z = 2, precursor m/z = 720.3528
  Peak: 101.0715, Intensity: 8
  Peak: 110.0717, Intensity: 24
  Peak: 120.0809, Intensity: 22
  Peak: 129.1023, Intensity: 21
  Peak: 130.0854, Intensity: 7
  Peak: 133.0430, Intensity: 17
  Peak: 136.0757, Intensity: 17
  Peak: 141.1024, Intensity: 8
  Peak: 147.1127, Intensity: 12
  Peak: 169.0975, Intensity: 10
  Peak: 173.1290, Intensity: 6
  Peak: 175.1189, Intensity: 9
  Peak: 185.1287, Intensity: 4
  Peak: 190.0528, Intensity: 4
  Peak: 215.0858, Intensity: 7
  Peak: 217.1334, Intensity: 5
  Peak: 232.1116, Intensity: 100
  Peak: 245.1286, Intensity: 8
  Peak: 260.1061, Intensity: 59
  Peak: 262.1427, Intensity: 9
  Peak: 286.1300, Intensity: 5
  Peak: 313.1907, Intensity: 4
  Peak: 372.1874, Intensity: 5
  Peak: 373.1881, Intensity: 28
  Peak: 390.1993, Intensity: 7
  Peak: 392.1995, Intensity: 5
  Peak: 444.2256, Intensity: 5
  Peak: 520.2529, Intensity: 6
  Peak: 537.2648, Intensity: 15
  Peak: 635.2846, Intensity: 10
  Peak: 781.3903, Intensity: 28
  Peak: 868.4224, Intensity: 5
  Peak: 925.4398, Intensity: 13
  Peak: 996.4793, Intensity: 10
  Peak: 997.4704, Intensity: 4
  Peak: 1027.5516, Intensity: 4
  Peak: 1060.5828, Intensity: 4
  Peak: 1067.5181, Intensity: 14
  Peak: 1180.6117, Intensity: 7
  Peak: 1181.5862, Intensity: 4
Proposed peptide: C[+57.0215]VLAAGSPFFQDK
P(correct): 99%
PTMs: carbamidomethylation on C1
Calculated mass: 1438.6915 Da
Error: -0.3 ppm
Share of listed intensity explained: 80%
Bonds covered: 10 of 12
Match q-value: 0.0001
Measured neutral mass: 1438.691 Da
Assignments: a2 = 232.11, b2 = 260.11, b3 = 373.19, y6 = 781.39, imm F = 120.08, y1-H2O = 129.10, a1 = 133.04, y4 = 537.26, y10 = 1067.52, y8 = 925.44, y1 = 147.11, y9 = 996.48, internal PFFQD = 635.28, y2 = 262.14, internal PF = 245.13, imm Q = 101.07, y3 = 390.20, y1-NH3 = 130.09, y11 = 1180.61, internal PFFQ = 520.25, y7 = 868.42, internal PFF = 392.20, internal PF-CO = 217.13, b4 = 444.23, y3-H2O = 372.19, internal LA = 185.13

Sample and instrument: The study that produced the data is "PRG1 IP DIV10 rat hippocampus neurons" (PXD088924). Organism(s): Rattus norvegicus. Experimental condition: material: primary hippocampal neurons, immunoprecipitate; time: 10 days in vitro. Digestion: trypsin. Instrument used: Q Exactive HF-X. Fragment peaks have been charge-reduced to 1+ wherever their charge could be determined.